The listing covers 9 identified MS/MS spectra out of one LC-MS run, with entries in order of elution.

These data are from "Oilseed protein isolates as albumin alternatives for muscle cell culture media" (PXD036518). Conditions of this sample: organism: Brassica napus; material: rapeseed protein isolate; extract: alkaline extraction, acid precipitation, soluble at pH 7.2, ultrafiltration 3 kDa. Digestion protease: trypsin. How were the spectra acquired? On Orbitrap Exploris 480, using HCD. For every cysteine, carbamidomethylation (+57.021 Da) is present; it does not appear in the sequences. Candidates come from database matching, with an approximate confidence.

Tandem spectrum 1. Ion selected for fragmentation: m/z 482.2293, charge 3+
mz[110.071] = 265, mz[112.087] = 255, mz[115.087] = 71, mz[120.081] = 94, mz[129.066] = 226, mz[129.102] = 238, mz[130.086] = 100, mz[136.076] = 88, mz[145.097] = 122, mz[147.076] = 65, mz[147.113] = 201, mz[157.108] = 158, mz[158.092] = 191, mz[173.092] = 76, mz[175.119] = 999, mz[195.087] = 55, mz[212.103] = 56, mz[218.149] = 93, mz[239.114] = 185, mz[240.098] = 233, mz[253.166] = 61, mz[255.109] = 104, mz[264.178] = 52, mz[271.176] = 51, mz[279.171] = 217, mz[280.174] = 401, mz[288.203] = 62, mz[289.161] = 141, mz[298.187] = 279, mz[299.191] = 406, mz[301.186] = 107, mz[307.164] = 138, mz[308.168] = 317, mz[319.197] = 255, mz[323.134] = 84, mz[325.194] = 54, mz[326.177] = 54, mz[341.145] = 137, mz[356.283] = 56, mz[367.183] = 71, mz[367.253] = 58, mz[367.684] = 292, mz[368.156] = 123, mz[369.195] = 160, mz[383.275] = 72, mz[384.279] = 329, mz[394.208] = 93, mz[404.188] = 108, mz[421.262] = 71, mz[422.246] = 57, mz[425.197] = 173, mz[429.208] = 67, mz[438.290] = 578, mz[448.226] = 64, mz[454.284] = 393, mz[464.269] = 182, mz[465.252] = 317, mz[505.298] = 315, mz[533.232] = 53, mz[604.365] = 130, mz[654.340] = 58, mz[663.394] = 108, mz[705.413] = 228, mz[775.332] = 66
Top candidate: TAQQLQNQEDNR (confidence 99%)
Modifications: none; Chemical formula: C56H93N21O24; Share of listed intensity explained: 21%; Order not fixed by the main ion series: T1-A2, L5-Q6, N7-Q8
Interpreted peaks: R-NH3 immonium 112.087, a(2) 145.097, y(1)-H2O 157.108, y(1)-NH3 158.092, b(2) 173.092, y(1) 175.119, y(2) 289.161, y(3) 404.188, b(4) 429.208, y(4) 533.232, y(6) 775.332

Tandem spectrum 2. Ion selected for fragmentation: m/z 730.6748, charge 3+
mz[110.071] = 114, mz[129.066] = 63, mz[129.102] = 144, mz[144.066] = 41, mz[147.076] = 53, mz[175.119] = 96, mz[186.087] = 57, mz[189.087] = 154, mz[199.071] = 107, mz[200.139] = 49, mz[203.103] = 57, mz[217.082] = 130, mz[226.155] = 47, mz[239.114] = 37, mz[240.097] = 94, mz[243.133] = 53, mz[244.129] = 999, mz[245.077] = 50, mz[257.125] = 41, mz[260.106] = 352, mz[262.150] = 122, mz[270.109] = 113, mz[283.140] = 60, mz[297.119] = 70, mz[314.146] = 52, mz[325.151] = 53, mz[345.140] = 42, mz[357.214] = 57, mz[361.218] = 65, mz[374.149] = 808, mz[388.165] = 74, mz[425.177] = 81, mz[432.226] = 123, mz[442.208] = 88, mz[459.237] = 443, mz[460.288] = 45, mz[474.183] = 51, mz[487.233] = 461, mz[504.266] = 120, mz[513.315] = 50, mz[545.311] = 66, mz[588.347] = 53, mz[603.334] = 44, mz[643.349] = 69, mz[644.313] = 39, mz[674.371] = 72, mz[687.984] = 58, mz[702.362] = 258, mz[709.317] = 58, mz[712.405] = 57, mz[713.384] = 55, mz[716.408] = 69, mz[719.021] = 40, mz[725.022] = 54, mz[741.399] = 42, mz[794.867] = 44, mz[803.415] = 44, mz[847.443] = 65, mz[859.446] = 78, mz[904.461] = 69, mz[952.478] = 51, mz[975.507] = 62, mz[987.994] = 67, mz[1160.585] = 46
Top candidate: QQGQM(ox)QGQQGQQMQQVVSR (confidence 90%)
Modifications: oxidation on M5; Chemical formula: C85H144N32O32S2; Share of listed intensity explained: 15%; Taxon: Brassica napus; Order not fixed by the main ion series: M5-Q9, G10-Q11
Interpreted peaks: y(1) 175.119, b(2)-H2O 239.114, b(2)-NH3 240.097, b(2) 257.125, y(2) 262.150, b(3)-NH3 297.119, b(3) 314.146, y(3) 361.218, b(4)-NH3 425.177, b(4) 442.208, y(4) 460.288, y(5) 588.347, y(6) 716.408, y(7) 847.443, y(8) 975.507, y(10) 1160.585

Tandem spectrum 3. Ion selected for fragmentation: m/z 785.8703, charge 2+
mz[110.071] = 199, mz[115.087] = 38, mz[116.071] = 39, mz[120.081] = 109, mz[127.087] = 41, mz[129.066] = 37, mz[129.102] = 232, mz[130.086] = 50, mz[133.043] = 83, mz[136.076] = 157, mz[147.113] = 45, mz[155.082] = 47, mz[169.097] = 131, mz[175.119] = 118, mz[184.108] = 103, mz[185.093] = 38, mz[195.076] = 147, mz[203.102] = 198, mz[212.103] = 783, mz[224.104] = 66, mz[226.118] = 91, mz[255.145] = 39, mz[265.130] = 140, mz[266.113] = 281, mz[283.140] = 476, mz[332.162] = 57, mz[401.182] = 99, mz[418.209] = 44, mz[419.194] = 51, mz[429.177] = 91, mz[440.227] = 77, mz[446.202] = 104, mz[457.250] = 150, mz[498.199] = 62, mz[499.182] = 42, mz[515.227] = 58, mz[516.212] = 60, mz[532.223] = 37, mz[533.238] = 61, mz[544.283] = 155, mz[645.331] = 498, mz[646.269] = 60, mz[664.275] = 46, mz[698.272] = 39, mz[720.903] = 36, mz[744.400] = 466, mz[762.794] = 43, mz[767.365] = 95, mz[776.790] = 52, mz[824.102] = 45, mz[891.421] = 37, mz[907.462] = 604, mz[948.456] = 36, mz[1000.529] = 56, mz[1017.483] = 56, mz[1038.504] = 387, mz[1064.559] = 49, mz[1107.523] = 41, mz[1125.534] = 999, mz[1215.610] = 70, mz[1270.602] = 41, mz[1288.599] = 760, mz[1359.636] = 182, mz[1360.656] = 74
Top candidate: NPAYSMYVTSPNAR (confidence 99%)
Modifications: none; Chemical formula: C68H103N19O22S; Share of listed intensity explained: 77%; Order not fixed by the main ion series: N1-P2, P11-A13
Interpreted peaks: Y immonium 136.076, int(PA) 169.097, y(1) 175.119, a(2) 184.108, int(SP) 185.093, b(2)-NH3 195.076, b(2) 212.103, a(3) 255.145, b(3)-H2O 265.130, b(3)-NH3 266.113, b(3) 283.140, int(PAY) 332.162, a(4) 418.209, int(PAYS) 419.194, b(4)-NH3 429.177, y(4)-NH3 440.227, b(4) 446.202, y(4) 457.250, b(5)-H2O 515.227, b(5)-NH3 516.212, b(5) 533.238, y(5) 544.283, y(6) 645.331, b(6)-H2O 646.269, b(6) 664.275, y(7) 744.400, y(8) 907.462, y(9) 1038.504, y(10)-H2O 1107.523, y(10) 1125.534, y(11) 1288.599, y(12) 1359.636

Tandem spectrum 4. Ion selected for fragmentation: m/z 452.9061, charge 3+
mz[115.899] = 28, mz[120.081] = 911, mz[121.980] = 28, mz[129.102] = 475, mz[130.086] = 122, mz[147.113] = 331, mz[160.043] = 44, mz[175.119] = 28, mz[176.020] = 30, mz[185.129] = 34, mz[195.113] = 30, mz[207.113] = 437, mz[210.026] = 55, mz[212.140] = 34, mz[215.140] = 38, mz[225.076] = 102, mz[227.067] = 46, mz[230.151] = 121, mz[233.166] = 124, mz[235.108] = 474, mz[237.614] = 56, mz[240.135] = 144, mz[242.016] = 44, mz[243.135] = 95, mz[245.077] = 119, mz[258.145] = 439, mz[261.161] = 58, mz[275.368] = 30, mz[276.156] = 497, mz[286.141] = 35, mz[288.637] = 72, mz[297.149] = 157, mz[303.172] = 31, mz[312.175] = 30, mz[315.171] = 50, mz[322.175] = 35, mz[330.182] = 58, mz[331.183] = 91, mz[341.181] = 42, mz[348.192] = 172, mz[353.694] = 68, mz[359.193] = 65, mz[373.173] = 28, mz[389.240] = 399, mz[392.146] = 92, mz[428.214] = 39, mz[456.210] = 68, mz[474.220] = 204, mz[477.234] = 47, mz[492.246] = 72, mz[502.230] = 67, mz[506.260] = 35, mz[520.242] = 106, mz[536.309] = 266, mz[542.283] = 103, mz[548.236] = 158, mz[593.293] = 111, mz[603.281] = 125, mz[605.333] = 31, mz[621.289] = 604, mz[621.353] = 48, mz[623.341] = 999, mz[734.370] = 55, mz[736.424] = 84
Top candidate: TKEDFISFIEK (confidence 99%)
Modifications: none; Chemical formula: C63H97N13O20; Share of listed intensity explained: 83%; Order not fixed by the main ion series: T1-K2
Interpreted peaks: F immonium 120.081, y(1)-H2O 129.102, y(1)-NH3 130.086, y(1) 147.113, int(SF-CO) 207.113, b(2)-H2O 212.140, int(IE-CO) 215.140, int(ED-H2O) 227.067, b(2) 230.151, int(FI-CO) 233.166, int(SF) 235.108, b(4)^2 237.614, int(IE) 243.135, int(ED) 245.077, y(2)-H2O 258.145, int(FI) 261.161, y(2) 276.156, y(5)-H2O^2 303.172, y(5)^2 312.175, int(FIS-H2O) 330.182, b(3)-H2O 341.181, int(FIS) 348.192, b(3) 359.193, int(KED) 373.173, y(3) 389.240, int(EDF) 392.146, b(4)-H2O 456.210, b(4) 474.220, int(SFIE) 477.234, int(KEDF) 520.242, y(4) 536.309, a(5) 593.293, b(5)-H2O 603.281, y(5)-H2O 605.333, b(5) 621.289, y(5) 623.341, b(6) 734.370, y(6) 736.424

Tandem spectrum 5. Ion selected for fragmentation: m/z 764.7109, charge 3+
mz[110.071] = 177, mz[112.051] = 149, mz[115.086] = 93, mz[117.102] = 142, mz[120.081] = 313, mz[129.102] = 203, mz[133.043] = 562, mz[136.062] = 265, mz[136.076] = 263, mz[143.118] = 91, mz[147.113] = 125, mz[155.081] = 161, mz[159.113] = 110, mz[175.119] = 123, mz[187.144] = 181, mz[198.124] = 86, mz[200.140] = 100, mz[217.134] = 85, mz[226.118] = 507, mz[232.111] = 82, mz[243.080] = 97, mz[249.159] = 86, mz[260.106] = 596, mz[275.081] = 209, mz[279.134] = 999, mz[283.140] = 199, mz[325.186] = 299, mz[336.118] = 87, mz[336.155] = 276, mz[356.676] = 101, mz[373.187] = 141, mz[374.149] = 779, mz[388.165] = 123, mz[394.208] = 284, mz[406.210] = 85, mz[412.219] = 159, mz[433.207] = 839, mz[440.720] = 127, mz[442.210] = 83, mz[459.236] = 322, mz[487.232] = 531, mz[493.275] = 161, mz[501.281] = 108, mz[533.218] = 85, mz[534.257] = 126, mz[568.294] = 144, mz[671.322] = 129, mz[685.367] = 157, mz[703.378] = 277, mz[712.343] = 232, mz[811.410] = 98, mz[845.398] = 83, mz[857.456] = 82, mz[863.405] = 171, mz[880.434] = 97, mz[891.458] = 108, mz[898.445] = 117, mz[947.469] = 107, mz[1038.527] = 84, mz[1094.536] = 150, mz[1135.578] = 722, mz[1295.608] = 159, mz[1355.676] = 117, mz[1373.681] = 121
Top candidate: VCNIPQVSVCPFQKTTPGPY (confidence 99%)
Modifications: only the fixed ones; Chemical formula: C102H158N26O30S2; Share of listed intensity explained: 70%; Order not fixed by the main ion series: V1-C2, P5-Q6, Q13-T15, P19-Y20
Interpreted peaks: F immonium 120.081, C(cam) immonium 133.043, Y immonium 136.076, int(PG) 155.081, int(PQ-CO) 198.124, int(PQ) 226.118, a(2) 232.111, b(2) 260.106, int(CN) 275.081, y(2) 279.134, int(NIP) 325.186, y(3) 336.155, int(PFQ) 373.187, b(3) 374.149, int(CNI) 388.165, int(PQVS) 412.219, y(4) 433.207, a(4) 459.236, b(4) 487.232, int(PFQK) 501.281, int(CPFQ) 533.218, y(5) 534.257, y(10)^2 568.294, int(PQVSVC) 671.322, int(PFQKTT) 703.378, b(6) 712.343, b(7) 811.410, b(8)-H2O 880.434, y(8) 891.458, b(8) 898.445, y(9) 1038.527, y(10) 1135.578, y(11) 1295.608

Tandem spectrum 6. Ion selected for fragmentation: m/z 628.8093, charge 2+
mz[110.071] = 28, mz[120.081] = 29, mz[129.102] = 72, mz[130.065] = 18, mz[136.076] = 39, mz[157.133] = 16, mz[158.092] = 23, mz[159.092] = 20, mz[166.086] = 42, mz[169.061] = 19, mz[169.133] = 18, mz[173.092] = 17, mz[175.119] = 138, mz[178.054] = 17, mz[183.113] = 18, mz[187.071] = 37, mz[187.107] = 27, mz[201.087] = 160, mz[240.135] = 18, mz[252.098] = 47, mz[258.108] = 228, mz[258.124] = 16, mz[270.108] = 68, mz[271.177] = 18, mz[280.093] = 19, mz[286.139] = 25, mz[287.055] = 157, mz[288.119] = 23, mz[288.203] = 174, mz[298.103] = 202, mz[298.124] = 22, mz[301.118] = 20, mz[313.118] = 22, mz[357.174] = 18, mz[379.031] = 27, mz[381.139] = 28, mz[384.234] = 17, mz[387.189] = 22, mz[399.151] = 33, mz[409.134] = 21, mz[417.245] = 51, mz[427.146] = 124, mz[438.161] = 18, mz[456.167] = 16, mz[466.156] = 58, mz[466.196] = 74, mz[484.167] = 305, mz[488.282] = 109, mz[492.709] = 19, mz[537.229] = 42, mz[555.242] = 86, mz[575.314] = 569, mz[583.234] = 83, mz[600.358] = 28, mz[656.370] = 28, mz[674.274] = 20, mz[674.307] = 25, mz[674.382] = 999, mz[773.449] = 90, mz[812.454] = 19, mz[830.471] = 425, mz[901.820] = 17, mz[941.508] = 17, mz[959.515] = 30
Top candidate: (pyro)-QDAEGVVSAELR (confidence 99%)
Modifications: cyclisation to pyroglutamate on the N-terminus; Chemical formula: C52H85N15O21; Share of listed intensity explained: 81%; Order not fixed by the main ion series: Q1-A3
Interpreted peaks: y(1)-NH3 158.092, int(AE-CO) 173.092, y(1) 175.119, int(DA) 187.071, int(VS) 187.107, int(AE) 201.087, int(AEG) 258.108, a(3) 270.108, y(2)-NH3 271.177, b(3)-H2O 280.093, int(EGV) 286.139, int(SAE) 288.119, y(2) 288.203, b(3) 298.103, int(AEGV) 357.174, int(VSAE) 387.189, a(4) 399.151, b(4)-H2O 409.134, y(3) 417.245, b(4) 427.146, b(5)-H2O 466.156, b(5) 484.167, y(4) 488.282, a(6) 555.242, y(5) 575.314, b(6) 583.234, y(6)-H2O 656.370, y(6) 674.382, y(7) 773.449, y(8)-H2O 812.454, y(8) 830.471, y(9)-H2O 941.508, y(9) 959.515

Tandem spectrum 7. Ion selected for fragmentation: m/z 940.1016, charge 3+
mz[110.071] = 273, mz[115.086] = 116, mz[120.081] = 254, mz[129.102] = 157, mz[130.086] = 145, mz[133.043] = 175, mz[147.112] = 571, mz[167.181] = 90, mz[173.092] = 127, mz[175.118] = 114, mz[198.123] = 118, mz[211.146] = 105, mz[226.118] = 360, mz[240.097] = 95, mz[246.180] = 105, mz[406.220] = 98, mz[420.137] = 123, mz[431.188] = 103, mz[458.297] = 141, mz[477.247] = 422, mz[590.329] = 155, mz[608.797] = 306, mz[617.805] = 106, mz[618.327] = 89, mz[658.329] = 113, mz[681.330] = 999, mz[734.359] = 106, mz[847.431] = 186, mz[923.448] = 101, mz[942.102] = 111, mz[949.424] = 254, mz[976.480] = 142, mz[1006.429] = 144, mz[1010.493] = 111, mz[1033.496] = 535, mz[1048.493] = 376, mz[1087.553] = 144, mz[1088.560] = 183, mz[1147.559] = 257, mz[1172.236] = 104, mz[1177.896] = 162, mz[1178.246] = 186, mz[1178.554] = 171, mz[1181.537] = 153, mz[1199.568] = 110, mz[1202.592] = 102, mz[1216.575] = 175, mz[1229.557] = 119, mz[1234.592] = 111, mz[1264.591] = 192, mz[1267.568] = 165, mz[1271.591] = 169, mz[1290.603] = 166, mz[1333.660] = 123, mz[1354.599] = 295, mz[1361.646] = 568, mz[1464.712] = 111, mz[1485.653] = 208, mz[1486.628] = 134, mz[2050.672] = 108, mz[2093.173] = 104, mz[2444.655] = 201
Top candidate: SGFEEGKDVVVSVMSSM(ox)GEEQICAVK (confidence 99%)
Modifications: oxidation on M17; Chemical formula: C117H192N30O44S3; Share of listed intensity explained: 46%; Order not fixed by the main ion series: S1-E4, E5-V9, S16-M17, E20-Q21, C23-A24
Interpreted peaks: F immonium 120.081, y(1)-H2O 129.102, y(1)-NH3 130.086, C(cam) immonium 133.043, y(1) 147.112, y(2) 246.180, y(4) 477.247, y(5) 590.329, b(12)-H2O^2 608.797, b(12)^2 617.805, b(13)-H2O^2 658.329, y(7) 847.431, b(9) 949.424, y(8) 976.480, y(9) 1033.496, b(10) 1048.493, b(11) 1147.559, y(22)^2 1199.568, b(12)-H2O 1216.575, b(12) 1234.592, y(11) 1267.568, y(12)-CH4SO 1290.603, b(13) 1333.660, y(12) 1354.599, b(14) 1464.712

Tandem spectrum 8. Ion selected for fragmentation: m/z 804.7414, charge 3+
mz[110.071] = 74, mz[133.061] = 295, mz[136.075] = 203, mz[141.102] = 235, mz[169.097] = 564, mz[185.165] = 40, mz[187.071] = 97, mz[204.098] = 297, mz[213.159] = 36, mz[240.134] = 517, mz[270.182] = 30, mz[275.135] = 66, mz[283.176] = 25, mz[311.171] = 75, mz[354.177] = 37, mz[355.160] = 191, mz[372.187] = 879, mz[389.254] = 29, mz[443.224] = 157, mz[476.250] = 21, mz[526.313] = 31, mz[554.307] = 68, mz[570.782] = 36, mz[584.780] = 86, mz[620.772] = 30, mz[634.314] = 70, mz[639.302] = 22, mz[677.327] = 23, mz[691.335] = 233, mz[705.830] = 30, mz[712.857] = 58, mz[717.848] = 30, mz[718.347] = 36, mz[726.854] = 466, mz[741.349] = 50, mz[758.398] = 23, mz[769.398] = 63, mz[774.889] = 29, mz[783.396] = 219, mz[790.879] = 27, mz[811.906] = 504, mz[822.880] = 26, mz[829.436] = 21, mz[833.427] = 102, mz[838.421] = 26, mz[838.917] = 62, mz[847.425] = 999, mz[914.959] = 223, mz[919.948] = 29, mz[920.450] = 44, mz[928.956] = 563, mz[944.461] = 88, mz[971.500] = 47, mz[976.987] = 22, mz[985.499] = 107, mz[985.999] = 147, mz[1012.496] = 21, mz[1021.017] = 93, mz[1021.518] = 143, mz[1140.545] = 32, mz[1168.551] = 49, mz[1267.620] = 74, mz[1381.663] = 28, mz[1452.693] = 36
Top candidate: IVGFHGFADSHVNALGAYIAPAAN (confidence 99%)
Modifications: none; Chemical formula: C111H162N30O31; Share of listed intensity explained: 91%; Order not fixed by the main ion series: I1-V2, F4-H5, G6-F7, S10-H11, A17-Y18
Interpreted peaks: H immonium 110.071, y(1) 133.061, Y immonium 136.075, int(AP-CO) 141.102, int(AP) 169.097, a(2) 185.165, y(2)-NH3 187.071, y(2) 204.098, b(2) 213.159, int(APA) 240.134, b(3) 270.182, y(3) 275.135, int(APAA) 311.171, y(4)-H2O 354.177, y(4)-NH3 355.160, y(4) 372.187, y(5) 443.224, a(5) 526.313, b(5) 554.307, b(11)^2 584.780, b(12)^2 634.314, b(13)^2 691.335, b(14)-H2O^2 717.848, b(14)-NH3^2 718.347, b(14)^2 726.854, b(7) 758.398, b(15)-NH3^2 774.889, b(15)^2 783.396, b(16)^2 811.906, b(8) 829.436, b(17)-H2O^2 838.421, b(17)-NH3^2 838.917, y(9) 847.425, b(18)-H2O^2 919.948, b(18)-NH3^2 920.450, b(18)^2 928.956, b(9) 944.461, b(19)-NH3^2 976.987, b(19)^2 985.499, b(19)^2+i 985.999, b(20)-NH3^2 1012.496, b(20)^2 1021.017, b(20)^2+i 1021.518, b(11) 1168.551, b(12) 1267.620, b(13) 1381.663, b(14) 1452.693

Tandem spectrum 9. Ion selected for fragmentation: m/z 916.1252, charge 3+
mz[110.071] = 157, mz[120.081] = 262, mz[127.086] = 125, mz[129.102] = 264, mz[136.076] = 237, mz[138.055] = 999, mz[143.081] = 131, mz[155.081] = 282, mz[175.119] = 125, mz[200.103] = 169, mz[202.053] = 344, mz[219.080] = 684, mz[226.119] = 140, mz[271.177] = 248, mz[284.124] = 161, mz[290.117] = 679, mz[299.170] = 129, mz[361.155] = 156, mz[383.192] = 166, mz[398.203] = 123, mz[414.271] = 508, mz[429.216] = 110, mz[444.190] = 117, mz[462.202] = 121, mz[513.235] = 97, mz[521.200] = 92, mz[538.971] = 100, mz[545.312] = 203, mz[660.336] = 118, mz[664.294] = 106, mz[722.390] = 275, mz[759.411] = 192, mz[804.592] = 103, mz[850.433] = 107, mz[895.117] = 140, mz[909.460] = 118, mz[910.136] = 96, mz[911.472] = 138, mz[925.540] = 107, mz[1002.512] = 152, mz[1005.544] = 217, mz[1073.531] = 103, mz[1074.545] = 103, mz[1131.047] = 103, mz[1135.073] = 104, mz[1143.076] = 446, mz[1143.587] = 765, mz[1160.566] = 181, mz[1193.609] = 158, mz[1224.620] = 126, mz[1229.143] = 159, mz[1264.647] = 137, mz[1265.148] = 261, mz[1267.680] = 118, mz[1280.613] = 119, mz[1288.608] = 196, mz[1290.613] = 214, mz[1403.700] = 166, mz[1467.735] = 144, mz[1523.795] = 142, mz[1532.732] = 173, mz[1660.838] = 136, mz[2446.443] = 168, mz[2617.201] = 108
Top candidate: AM(ox)AATPADVIEHANAYVFVVDMPGIK (confidence 90%)
Modifications: oxidation on M2; Chemical formula: C123H192N30O37S2; Share of listed intensity explained: 53%; Taxon: Brassica napus; Order not fixed by the main ion series: A1-M2, P6-E11, A13-A15, Y16-V17, F18-V19, P23-K26
Interpreted peaks: H immonium 110.071, F immonium 120.081, y(1)-H2O 129.102, Y immonium 136.076, b(2)-CH4SO 155.081, b(2) 219.080, b(3)-CH4SO 226.119, int(PAD) 284.124, b(3) 290.117, b(4) 361.155, int(PADV) 383.192, b(5)-CH4SO 398.203, y(4) 414.271, b(5)-H2O 444.190, b(5) 462.202, y(5) 545.312, y(6) 660.336, y(7) 759.411, y(9) 1005.544, y(21)^2 1143.076, y(21)^2+i 1143.587, y(22)^2 1193.609, y(24)^2 1264.647, y(24)^2+i 1265.148, y(11) 1267.680, y(14) 1523.795, y(15) 1660.838